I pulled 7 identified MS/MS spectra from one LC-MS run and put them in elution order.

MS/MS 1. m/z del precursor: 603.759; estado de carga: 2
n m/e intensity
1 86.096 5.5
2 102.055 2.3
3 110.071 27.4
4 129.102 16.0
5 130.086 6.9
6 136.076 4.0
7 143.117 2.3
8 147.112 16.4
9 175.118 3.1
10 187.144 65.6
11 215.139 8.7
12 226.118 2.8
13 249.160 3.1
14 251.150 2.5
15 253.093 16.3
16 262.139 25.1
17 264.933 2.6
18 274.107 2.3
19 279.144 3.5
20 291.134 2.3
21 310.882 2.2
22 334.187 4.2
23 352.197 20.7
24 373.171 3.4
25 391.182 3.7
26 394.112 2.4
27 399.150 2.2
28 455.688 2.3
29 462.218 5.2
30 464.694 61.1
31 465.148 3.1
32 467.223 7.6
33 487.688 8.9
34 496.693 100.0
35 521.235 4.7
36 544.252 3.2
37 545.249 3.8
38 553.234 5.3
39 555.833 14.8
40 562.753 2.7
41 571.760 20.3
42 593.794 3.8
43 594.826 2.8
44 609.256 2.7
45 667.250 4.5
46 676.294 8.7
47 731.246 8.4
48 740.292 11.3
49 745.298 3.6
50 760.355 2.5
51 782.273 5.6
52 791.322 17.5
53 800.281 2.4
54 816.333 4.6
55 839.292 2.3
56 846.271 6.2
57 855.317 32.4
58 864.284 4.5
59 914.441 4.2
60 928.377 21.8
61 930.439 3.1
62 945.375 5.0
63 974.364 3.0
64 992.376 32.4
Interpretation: TIHDMM(+15.99)AEDK - probable, 85% / TIHDM(+15.99)MAEDK - outside chance, 15%
The fragments leave the site open.
Fragment annotation, taking the likeliest candidate:
147.112  y(1)
262.139  y(2)
391.182  y(3)
462.218  y(4)
609.256  y(5)
740.292  y(6)
855.317  y(7)
992.376  y(8)
496.693  y(8) 2+
553.234  y(9) 2+
215.139  b(2)
352.197  b(3)
467.223  b(4)
745.298  b(6)
816.333  b(7)
945.375  b(8)
129.102  y(1)-H2O
130.086  y(1)-NH3
373.171  y(3)-H2O
676.294  y(6)-CH4SO
791.322  y(7)-CH4SO
928.377  y(8)-CH4SO
974.364  y(8)-H2O
464.694  y(8)-CH4SO 2+
487.688  y(8)-H2O 2+
521.235  y(9)-CH4SO 2+
334.187  b(3)-H2O
187.144  a(2)
571.760  precursor-CH4SO 2+
251.150  int IH
253.093  int HD
394.112  int DMM(+15.99)
465.148  int DMM(+15.99)A
86.096  imm(L/I)
102.055  imm(E)
110.071  imm(H)

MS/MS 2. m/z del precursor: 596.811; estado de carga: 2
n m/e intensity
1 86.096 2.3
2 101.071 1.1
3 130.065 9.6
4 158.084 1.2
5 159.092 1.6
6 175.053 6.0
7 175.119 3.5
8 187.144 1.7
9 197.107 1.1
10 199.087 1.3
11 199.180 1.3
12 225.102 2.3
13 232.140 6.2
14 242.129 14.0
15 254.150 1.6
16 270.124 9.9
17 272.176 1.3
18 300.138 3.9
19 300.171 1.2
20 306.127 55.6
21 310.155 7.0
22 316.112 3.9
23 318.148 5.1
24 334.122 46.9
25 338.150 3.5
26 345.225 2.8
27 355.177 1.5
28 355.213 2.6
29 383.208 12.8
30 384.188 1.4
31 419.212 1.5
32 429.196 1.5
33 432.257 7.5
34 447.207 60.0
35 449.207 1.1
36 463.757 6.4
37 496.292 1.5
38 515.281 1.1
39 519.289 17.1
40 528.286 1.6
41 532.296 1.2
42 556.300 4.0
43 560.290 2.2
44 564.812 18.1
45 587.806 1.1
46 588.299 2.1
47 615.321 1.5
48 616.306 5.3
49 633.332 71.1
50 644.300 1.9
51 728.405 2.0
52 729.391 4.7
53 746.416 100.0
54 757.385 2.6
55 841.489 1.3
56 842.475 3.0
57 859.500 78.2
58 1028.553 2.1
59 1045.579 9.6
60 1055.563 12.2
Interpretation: M(+15.99)WLINSSIGR - secure, 99%
Fragment annotation:
175.119  y(1)
232.140  y(2)
345.225  y(3)
432.257  y(4)
519.289  y(5)
633.332  y(6)
746.416  y(7)
859.500  y(8)
1045.579  y(9)
334.122  b(2)
447.207  b(3)
560.290  b(4)
615.321  y(6)-H2O
616.306  y(6)-NH3
728.405  y(7)-H2O
729.391  y(7)-NH3
841.489  y(8)-H2O
842.475  y(8)-NH3
1028.553  y(9)-NH3
270.124  b(2)-CH4SO
316.112  b(2)-H2O
383.208  b(3)-CH4SO
429.196  b(3)-H2O
496.292  b(4)-CH4SO
306.127  a(2)
419.212  a(3)
532.296  a(4)
564.812  precursor-CH4SO 2+
587.806  precursor-H2O 2+
588.299  precursor-NH3 2+
272.176  int WL-CO
300.171  int WL
86.096  imm(L/I)
159.092  imm(W)

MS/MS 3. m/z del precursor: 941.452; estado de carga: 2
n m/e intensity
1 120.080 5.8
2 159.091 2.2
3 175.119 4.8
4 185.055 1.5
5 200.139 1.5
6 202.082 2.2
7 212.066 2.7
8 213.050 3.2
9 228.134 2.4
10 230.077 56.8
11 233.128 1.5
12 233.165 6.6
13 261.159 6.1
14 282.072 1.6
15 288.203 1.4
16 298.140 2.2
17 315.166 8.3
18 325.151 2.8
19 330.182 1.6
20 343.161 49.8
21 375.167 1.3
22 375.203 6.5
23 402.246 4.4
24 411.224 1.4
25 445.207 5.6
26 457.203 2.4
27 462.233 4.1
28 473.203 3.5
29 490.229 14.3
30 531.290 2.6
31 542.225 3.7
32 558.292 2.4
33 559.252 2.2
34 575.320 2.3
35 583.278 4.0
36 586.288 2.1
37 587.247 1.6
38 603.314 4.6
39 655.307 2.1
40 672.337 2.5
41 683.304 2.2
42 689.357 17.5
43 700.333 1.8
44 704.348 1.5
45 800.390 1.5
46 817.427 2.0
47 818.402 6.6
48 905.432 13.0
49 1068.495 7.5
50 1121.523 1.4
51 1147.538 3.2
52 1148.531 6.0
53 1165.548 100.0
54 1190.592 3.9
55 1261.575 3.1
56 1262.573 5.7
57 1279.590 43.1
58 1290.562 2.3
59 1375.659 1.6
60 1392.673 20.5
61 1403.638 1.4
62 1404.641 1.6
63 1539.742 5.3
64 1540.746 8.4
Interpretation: DNLFLNPYSEGTENIR - secure, 99%
Fragment annotation:
175.119  y(1)
288.203  y(2)
402.246  y(3)
531.290  y(4)
689.357  y(6)
818.402  y(7)
905.432  y(8)
1068.495  y(9)
1165.548  y(10)
583.278  y(10) 2+
1279.590  y(11)
1392.673  y(12)
1539.742  y(13)
230.077  b(2)
343.161  b(3)
490.229  b(4)
603.314  b(5)
672.337  y(6)-NH3
800.390  y(7)-H2O
1147.538  y(10)-H2O
1148.531  y(10)-NH3
1261.575  y(11)-H2O
1262.573  y(11)-NH3
1375.659  y(12)-NH3
212.066  b(2)-H2O
213.050  b(2)-NH3
325.151  b(3)-H2O
473.203  b(4)-NH3
586.288  b(5)-NH3
700.333  b(6)-NH3
202.082  a(2)
315.166  a(3)
462.233  a(4)
575.320  a(5)
200.139  int NL-CO
228.134  int NL
233.165  int LF-CO
261.159  int LF
375.167  int NPY
375.203  int NLF
120.080  imm(F)
1540.746  y(13) M+1

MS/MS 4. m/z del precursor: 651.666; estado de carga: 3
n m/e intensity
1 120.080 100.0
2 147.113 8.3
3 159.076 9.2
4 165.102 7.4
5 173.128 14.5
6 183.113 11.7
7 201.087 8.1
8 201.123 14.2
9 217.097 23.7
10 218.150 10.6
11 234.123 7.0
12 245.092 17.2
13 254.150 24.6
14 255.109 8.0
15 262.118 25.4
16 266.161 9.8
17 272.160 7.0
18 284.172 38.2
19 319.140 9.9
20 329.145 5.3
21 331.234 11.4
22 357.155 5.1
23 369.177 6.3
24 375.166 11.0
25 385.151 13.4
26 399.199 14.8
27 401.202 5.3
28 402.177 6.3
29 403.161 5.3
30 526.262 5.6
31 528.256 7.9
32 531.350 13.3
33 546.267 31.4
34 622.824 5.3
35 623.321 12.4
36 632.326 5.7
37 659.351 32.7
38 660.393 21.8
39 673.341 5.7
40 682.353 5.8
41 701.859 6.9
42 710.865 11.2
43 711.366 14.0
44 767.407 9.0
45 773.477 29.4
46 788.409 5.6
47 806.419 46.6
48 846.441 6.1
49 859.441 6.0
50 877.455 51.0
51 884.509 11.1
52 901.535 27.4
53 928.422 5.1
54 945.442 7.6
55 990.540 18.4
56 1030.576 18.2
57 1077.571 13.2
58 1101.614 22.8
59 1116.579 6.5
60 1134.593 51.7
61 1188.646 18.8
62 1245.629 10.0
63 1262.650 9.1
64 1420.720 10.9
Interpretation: FNGTLGTQGSLAFLFDHK - secure, 99%
Fragment annotation:
147.113  y(1)
284.172  y(2)
399.199  y(3)
546.267  y(4)
659.351  y(5)
806.419  y(6)
877.455  y(7)
990.540  y(8)
1077.571  y(9)
1134.593  y(10)
1262.650  y(11)
682.353  y(12) 2+
1420.720  y(13)
710.865  y(13) 2+
767.407  y(14) 2+
846.441  y(16) 2+
262.118  b(2)
319.140  b(3)
266.161  y(2)-H2O
528.256  y(4)-H2O
788.409  y(6)-H2O
859.441  y(7)-H2O
1116.579  y(10)-H2O
1245.629  y(11)-NH3
622.824  y(11)-H2O 2+
623.321  y(11)-NH3 2+
701.859  y(13)-H2O 2+
245.092  b(2)-NH3
402.177  b(4)-H2O
403.161  b(4)-NH3
945.442  b(10)-H2O
234.123  a(2)
159.076  int GT
120.080  imm(F)
711.366  y(13) 2+ M+1
Another precursor seems to contribute: LSAEQLESILAK/2 at m/z 651.37, with b(2) 201.123, y(2) 218.150, b(3) 272.160, y(3) 331.234, b(4) 401.202, y(5) 531.350, y(6) 660.393, y(7) 773.477, y(8) 901.535, y(9) 1030.576, y(10) 1101.614, y(11) 1188.646

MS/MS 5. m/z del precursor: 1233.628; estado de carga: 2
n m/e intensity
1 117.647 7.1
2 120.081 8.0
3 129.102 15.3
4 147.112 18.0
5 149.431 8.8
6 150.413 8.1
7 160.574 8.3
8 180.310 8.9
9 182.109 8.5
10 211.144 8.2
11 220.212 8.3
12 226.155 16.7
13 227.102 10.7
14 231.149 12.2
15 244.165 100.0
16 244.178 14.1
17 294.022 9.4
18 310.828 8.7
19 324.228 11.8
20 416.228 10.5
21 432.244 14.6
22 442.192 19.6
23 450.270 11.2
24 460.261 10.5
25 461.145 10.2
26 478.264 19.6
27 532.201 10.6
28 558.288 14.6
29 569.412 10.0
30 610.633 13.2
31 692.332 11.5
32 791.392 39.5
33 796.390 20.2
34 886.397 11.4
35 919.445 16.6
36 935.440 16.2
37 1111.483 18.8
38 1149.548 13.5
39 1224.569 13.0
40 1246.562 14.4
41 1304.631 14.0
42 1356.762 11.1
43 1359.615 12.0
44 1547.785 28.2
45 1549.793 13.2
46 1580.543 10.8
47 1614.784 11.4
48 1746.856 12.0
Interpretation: KTTFPENTPILILDEMTYDPK - probable, 90%
Fragment annotation:
147.112  y(1)
244.165  y(2)
1111.483  y(9)
1224.569  y(10)
1547.785  y(13)
478.264  b(4)
919.445  b(8)
129.102  y(1)-H2O
226.155  y(2)-H2O
460.261  b(4)-H2O
558.288  b(5)-NH3
450.270  a(4)
324.228  int PIL
442.192  int PENT
120.081  imm(F)

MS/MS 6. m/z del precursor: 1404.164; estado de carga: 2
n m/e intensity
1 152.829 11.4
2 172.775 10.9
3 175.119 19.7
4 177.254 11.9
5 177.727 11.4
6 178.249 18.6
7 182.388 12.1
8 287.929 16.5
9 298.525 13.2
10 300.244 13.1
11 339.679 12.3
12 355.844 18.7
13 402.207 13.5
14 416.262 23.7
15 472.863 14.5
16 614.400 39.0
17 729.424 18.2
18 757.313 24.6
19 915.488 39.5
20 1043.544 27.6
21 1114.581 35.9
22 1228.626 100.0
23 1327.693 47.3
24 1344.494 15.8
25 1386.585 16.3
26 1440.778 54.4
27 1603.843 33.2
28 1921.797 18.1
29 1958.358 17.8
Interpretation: DAGNGENVFNGEYLVNAQGEDVVAGIR - probable, 90%
Fragment annotation:
175.119  y(1)
416.262  y(4)
614.400  y(6)
729.424  y(7)
915.488  y(9)
1043.544  y(10)
1114.581  y(11)
1228.626  y(12)
1327.693  y(13)
1440.778  y(14)
1603.843  y(15)
757.313  b(8)

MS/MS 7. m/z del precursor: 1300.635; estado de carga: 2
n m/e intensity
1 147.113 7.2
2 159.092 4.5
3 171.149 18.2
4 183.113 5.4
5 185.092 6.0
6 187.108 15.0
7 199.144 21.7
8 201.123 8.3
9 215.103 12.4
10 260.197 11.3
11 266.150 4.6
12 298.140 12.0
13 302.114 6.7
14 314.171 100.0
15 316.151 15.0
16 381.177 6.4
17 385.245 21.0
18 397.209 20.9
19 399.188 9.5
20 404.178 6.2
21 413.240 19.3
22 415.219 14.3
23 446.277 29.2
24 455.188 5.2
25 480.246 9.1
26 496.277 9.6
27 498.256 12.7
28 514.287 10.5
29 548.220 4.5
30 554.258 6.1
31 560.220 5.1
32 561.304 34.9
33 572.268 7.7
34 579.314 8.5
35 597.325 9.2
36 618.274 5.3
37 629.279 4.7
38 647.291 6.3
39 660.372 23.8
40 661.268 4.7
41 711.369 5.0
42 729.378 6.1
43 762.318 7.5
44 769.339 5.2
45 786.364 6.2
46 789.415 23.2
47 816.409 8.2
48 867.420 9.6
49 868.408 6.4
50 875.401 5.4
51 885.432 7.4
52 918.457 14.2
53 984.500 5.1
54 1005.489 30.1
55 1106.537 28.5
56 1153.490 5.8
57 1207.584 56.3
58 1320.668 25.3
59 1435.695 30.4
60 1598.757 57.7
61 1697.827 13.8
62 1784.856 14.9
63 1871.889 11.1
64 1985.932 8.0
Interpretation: VVDVTTNSSVYDITTSEEVDWLK - secure, 99%
Fragment annotation:
147.113  y(1)
260.197  y(2)
446.277  y(3)
561.304  y(4)
660.372  y(5)
789.415  y(6)
918.457  y(7)
1005.489  y(8)
1106.537  y(9)
1207.584  y(10)
1320.668  y(11)
1435.695  y(12)
1598.757  y(13)
1697.827  y(14)
1784.856  y(15)
1871.889  y(16)
1985.932  y(17)
199.144  b(2)
314.171  b(3)
413.240  b(4)
514.287  b(5)
729.378  b(7)
816.409  b(8)
496.277  b(5)-H2O
597.325  b(6)-H2O
711.369  b(7)-H2O
885.432  b(9)-H2O
984.500  b(10)-H2O
171.149  a(2)
385.245  a(4)
183.113  int VT-H2O
187.108  int SV
201.123  int VT
215.103  int VD
298.140  int DVT-H2O
302.114  int DW
316.151  int DVT
404.178  int TTNS
415.219  int VDVT
159.092  imm(W)

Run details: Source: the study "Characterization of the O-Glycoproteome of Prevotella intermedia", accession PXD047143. The sample derives from Prevotella intermedia ATCC 25611 = DSM 20706. Experimental condition: strain: ATCC 25611. The proteins had been digested by trypsin. Acquisition instrument: Orbitrap Fusion Lumos.